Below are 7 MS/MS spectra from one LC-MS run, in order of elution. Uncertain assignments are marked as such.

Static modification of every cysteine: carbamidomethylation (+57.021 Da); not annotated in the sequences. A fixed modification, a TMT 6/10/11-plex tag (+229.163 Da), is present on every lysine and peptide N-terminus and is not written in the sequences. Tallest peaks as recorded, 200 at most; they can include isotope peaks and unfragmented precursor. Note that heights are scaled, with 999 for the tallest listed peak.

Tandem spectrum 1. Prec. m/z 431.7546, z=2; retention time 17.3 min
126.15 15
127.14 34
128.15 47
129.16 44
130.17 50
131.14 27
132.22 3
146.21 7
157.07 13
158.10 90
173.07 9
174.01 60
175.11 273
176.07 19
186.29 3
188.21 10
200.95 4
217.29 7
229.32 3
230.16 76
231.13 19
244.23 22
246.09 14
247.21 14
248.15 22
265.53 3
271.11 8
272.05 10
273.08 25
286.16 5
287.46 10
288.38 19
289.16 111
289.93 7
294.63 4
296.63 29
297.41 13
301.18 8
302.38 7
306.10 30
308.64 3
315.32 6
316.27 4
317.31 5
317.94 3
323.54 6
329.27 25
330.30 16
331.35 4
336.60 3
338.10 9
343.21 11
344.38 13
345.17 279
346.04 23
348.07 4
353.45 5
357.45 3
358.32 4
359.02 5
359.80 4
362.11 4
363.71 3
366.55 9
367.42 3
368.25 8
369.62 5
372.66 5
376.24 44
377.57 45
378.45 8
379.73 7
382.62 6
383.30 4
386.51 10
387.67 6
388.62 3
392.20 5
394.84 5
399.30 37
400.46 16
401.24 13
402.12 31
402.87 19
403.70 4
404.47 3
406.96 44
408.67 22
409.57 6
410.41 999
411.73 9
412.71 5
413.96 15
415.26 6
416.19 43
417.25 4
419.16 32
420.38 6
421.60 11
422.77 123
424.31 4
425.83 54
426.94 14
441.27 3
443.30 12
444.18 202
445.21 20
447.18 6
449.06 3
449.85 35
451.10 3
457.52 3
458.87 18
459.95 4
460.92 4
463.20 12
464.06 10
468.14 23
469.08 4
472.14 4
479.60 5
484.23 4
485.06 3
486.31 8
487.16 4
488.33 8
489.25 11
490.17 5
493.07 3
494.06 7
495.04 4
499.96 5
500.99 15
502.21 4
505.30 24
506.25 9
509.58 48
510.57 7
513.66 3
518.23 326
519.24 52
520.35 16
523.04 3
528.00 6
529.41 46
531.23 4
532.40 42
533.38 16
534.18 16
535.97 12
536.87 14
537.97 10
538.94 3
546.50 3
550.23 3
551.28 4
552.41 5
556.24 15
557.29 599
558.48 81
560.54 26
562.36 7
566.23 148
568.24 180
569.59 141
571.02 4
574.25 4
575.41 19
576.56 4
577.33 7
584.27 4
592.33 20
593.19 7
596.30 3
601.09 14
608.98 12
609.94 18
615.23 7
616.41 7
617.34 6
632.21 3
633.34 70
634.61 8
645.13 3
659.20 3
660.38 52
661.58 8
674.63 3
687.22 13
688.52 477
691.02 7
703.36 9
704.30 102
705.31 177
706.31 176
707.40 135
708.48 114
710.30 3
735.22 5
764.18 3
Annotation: nothing assigned
Peptide: none found
Precursor neutral mass: 861.495 Da

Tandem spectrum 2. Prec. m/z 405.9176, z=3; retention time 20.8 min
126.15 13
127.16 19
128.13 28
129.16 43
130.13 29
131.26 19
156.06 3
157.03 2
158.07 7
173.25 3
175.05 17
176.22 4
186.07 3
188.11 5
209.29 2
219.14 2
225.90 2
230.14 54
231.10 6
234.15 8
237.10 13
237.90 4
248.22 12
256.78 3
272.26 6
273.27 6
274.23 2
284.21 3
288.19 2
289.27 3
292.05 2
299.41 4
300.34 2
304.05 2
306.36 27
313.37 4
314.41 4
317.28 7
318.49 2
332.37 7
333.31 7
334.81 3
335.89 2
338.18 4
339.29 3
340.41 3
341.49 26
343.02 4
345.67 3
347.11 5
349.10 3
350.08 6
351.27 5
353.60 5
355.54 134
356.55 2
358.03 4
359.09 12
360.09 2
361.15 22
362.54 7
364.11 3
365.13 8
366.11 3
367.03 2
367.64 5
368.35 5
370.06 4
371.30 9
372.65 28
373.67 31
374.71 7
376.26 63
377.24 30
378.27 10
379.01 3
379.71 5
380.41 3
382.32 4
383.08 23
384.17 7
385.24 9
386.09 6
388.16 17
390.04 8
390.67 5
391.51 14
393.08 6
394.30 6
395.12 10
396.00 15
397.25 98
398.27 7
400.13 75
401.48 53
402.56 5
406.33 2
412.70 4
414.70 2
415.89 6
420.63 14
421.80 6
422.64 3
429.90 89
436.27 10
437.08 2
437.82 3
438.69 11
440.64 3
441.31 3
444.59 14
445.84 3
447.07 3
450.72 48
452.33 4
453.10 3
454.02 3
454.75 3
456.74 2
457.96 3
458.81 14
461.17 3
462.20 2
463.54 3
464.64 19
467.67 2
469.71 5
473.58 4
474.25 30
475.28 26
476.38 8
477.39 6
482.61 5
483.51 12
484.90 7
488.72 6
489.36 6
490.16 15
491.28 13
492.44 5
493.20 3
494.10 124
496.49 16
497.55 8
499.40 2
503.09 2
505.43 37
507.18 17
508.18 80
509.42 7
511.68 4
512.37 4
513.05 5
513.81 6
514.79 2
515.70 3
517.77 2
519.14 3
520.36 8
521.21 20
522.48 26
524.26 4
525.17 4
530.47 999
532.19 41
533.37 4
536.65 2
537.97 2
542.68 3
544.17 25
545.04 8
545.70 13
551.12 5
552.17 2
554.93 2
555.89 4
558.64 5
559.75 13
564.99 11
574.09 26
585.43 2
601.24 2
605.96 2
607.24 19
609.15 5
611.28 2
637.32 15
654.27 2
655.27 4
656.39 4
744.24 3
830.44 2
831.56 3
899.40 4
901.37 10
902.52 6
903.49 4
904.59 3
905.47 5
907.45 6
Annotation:
p-H2O(3+) 400.13
b_3 544.17
b_3 iso1 545.04
Peptide: SRAEALLAR (confidence 0.40); or EAARTAVLR (confidence 0.20)
More than one peptide fits the precursor and some of the fragments.
Precursor neutral mass: 1214.731 Da

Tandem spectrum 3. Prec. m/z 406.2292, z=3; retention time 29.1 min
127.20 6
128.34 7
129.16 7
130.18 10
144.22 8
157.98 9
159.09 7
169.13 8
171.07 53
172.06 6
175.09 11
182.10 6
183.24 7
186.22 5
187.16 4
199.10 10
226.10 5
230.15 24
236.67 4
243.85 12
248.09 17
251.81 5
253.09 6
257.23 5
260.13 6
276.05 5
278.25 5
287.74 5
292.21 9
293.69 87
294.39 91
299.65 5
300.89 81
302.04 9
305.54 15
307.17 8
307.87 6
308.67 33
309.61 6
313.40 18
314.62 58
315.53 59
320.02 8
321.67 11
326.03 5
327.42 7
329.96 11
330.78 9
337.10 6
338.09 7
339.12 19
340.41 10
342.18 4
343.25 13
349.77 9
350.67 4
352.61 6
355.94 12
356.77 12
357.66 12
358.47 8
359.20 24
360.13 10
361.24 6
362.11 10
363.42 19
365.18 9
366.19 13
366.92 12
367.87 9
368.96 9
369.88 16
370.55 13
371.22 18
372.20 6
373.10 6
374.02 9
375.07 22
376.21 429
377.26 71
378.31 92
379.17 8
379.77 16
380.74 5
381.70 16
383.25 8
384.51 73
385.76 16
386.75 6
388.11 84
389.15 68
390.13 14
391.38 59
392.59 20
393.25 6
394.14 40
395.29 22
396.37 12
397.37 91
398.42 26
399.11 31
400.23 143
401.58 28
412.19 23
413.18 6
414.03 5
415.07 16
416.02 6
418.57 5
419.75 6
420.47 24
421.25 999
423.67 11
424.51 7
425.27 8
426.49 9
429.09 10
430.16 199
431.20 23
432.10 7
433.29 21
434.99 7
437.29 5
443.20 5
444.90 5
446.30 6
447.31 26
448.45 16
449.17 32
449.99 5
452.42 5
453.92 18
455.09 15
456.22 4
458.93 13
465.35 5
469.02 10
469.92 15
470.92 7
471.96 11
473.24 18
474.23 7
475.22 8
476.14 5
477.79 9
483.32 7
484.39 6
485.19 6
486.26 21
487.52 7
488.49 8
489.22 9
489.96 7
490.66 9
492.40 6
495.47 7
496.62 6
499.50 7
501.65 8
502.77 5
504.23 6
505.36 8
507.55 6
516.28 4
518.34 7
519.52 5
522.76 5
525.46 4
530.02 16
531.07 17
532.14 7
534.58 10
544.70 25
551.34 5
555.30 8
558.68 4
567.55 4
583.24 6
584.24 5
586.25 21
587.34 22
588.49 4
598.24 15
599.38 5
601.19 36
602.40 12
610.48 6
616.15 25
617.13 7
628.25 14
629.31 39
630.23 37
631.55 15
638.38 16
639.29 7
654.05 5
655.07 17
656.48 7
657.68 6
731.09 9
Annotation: nothing assigned
Peptide: no confident match
Precursor neutral mass: 1215.666 Da

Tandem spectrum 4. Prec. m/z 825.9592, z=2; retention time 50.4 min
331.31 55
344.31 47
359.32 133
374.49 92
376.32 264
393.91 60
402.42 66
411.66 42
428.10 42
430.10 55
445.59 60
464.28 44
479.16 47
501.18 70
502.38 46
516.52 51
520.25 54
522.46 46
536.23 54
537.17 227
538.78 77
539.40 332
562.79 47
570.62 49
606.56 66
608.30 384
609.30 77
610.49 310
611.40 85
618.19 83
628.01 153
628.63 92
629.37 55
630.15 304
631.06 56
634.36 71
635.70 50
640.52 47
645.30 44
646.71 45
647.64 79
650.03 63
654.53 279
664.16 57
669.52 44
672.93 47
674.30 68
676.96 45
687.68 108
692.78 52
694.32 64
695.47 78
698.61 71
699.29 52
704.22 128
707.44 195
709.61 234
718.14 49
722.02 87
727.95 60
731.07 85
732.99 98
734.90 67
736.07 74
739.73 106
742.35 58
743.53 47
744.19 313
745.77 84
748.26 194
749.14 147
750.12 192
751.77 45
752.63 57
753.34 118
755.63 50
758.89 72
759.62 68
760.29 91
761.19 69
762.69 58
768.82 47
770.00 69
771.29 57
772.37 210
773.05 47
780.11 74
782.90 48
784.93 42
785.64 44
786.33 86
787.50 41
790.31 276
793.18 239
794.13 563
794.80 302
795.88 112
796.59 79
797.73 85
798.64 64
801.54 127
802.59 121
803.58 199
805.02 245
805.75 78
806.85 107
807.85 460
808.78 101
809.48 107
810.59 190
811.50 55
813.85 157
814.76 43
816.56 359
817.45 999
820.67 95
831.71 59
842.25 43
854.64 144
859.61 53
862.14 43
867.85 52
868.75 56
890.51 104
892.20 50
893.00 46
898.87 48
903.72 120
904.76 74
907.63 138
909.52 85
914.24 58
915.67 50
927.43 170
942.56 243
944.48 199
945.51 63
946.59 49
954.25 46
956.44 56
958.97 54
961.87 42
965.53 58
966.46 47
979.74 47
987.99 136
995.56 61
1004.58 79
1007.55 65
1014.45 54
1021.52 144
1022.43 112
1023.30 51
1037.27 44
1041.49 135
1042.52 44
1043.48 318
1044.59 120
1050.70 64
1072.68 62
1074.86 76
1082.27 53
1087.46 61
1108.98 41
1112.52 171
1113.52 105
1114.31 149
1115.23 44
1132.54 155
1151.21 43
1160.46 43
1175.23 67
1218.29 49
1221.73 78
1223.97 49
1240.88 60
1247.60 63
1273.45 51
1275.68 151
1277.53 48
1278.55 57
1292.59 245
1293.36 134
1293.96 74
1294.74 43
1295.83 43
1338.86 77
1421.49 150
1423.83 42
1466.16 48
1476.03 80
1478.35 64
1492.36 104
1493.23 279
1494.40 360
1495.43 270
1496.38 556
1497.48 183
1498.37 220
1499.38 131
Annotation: nothing assigned
Peptide: no reliable match
Precursor neutral mass: 1649.904 Da

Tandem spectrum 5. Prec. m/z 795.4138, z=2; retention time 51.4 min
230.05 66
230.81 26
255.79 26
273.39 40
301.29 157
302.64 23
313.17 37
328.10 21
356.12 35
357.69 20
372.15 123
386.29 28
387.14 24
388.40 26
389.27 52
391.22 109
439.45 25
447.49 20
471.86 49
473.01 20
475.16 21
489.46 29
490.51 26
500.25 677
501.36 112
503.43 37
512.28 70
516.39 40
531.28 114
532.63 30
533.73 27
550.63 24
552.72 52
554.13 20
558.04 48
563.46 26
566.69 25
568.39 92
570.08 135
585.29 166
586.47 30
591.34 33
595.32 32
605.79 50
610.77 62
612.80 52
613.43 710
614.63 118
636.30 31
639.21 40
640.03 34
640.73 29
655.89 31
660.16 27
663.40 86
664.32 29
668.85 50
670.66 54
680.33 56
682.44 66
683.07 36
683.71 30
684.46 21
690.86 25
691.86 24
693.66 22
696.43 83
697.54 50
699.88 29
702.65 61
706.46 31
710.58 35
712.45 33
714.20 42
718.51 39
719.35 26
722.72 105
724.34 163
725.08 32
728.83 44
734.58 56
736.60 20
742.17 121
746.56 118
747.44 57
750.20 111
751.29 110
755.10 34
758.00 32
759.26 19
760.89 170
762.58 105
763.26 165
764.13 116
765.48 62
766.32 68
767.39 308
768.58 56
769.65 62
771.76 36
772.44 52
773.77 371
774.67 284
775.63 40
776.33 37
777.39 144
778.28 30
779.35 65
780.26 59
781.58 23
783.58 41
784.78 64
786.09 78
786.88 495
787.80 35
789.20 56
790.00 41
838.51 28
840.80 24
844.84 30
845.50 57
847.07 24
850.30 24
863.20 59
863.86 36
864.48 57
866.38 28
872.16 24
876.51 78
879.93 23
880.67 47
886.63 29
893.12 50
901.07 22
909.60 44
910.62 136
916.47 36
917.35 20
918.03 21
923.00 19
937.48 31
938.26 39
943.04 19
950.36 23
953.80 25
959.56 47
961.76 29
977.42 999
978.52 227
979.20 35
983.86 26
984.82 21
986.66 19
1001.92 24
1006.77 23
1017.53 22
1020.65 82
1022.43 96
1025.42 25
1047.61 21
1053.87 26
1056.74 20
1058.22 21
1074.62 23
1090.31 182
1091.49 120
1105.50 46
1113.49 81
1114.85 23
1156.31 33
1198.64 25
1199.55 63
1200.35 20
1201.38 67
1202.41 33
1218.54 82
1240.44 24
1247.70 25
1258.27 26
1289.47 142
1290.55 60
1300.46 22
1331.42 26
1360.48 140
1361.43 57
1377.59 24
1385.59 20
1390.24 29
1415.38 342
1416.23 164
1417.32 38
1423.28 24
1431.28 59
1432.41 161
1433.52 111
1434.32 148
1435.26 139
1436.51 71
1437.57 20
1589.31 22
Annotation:
b_1 301.29
b_2 372.15
y_3 391.22
b_3 500.25
b_3 iso1 501.36
a_4 585.29
b_4-H2O 595.32
b_4 613.43
b_4 iso1 614.63
y_5 680.33
a_5 682.44
b_7 910.62
y_8 977.42
y_8 iso1 978.52
y_9 1090.31
y_9 iso1 1091.49
b_9 1199.55
b_9 iso1 1200.35
y_10 1218.54
y_11 1289.47
y_11 iso1 1290.55
b_11 1415.38
b_11 iso1 1416.23
Peptide: AAQLPSLCETDR (confidence 0.95)
Molecular formula: C63[13C]4H113N18[15N]O23S
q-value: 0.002
Precursor neutral mass: 1588.813 Da
Residues whose order the peaks leave open: P5-L7, C8-E9, T10-D11

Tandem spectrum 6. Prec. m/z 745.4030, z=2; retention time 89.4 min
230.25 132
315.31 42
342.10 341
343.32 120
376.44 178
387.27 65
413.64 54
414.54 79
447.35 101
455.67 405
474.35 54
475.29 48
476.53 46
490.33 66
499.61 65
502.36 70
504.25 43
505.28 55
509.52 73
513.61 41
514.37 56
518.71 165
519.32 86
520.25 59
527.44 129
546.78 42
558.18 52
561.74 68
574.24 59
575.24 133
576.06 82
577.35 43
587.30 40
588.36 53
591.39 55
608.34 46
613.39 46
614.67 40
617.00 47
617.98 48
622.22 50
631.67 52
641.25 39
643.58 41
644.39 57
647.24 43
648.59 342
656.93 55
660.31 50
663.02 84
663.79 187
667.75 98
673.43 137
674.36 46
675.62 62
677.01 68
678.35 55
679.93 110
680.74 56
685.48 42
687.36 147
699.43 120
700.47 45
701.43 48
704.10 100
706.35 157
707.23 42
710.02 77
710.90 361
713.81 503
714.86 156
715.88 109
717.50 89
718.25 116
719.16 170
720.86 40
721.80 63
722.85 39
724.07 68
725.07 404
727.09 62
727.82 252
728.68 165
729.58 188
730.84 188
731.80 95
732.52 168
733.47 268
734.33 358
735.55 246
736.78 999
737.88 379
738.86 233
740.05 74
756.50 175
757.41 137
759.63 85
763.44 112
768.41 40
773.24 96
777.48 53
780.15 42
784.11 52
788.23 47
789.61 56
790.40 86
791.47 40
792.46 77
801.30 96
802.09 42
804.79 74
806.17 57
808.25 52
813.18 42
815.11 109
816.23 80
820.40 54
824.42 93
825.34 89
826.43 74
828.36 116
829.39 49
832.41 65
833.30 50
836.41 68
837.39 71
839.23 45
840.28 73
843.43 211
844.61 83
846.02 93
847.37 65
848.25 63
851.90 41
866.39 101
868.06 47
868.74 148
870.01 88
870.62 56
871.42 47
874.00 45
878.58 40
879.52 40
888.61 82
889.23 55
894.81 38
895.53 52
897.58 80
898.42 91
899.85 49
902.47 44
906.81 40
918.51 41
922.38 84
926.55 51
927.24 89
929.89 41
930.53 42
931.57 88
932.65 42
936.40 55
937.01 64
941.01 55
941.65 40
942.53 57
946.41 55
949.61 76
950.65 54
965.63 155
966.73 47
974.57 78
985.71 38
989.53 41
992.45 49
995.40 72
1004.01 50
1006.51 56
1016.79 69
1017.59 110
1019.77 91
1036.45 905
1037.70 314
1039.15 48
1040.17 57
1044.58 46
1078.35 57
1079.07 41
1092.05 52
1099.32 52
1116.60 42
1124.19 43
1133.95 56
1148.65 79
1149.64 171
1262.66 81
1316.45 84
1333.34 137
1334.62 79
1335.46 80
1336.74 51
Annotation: nothing assigned
Peptide: no confident match
Precursor neutral mass: 1488.791 Da

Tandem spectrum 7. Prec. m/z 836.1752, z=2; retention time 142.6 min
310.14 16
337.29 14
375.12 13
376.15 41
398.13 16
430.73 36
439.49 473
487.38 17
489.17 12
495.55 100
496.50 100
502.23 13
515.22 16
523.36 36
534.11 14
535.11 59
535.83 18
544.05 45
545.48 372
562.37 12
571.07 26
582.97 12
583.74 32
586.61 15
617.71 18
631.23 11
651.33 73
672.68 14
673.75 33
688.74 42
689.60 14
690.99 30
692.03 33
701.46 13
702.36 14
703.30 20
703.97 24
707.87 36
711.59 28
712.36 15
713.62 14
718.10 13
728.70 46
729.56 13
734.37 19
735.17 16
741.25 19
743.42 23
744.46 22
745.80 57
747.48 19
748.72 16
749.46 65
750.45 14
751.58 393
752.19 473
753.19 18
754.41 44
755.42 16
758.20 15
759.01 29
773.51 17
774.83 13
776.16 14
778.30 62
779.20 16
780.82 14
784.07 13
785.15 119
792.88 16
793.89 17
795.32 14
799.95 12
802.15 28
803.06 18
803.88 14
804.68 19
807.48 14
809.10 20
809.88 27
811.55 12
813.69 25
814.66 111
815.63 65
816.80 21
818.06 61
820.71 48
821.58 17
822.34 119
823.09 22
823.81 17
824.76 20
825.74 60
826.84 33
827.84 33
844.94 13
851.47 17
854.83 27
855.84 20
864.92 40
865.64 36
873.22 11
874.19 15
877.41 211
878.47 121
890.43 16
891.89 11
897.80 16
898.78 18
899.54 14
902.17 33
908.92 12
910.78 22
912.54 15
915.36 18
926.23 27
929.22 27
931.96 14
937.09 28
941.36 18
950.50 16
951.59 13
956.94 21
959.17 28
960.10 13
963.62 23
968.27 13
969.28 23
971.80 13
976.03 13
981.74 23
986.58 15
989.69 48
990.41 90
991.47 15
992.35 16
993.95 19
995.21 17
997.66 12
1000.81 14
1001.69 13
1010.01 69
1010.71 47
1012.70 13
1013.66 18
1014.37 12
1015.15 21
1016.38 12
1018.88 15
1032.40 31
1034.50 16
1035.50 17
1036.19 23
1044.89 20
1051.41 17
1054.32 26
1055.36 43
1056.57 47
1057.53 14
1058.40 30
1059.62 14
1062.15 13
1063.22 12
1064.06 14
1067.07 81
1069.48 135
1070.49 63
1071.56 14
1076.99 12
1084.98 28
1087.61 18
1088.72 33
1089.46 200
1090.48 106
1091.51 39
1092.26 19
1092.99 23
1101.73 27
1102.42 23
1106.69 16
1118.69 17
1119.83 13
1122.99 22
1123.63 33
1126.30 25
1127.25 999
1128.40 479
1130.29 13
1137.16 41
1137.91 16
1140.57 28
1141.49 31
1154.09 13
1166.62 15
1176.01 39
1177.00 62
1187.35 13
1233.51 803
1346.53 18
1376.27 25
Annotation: nothing assigned
Peptide: not identified
Precursor neutral mass: 1670.336 Da

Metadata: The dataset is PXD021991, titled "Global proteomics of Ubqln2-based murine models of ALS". The study's record names Homo sapiens and Mus musculus. Sample details: material: hippocampus; tmt channels: Ubqln2 knockout and wild type littermates mixed; method: TMT10-plex SPS-MS3, Orbitrap Fusion; fraction: 2. Enzyme: trypsin. Note that fragmentation was by CID. Fragments were measured at unit resolution, so match them within 0.5 m/z.